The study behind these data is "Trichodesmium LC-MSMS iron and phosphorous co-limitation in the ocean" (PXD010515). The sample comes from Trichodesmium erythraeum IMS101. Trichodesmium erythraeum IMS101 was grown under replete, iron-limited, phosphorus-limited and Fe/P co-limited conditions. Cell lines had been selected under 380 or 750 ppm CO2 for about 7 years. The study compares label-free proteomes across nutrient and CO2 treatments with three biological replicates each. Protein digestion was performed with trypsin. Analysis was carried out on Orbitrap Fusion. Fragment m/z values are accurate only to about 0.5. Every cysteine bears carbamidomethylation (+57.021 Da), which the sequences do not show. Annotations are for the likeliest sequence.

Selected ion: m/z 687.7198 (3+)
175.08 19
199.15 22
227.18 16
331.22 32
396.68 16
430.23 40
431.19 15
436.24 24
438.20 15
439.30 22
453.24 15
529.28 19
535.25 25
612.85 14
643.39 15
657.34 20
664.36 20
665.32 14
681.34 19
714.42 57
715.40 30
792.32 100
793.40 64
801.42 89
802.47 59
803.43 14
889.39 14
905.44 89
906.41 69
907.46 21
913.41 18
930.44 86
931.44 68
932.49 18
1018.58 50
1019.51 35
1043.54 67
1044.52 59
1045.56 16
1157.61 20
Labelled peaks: 175.08 y1 | 331.22 y3 | 430.23 y4 | 529.28 y5 | 657.34 y6 | 714.42 y7 | 801.42 y8 | 930.44 y9 | 1043.54 y10 | 436.24 b4 | 535.25 b5 | 664.36 b6 | 792.32 b7 | 396.68 b7^2 | 905.44 b8 | 453.24 b8^2 | 1018.58 b9 | 913.41 y9-NH3 | 431.19 y4+i | 715.40 y7+i | 793.40 b7+i | 802.47 y8+i | 1019.51 b9+i
Hits: {"LNAHVEQILIESGQVVGVR": "high, 99%"}
Modified residues: none | Chemical formula: C90H153N27O28 | Monoisotopic mass: 2060.1378 Da | Share of listed intensity explained: 69% | Bonds covered: 14 of 18 | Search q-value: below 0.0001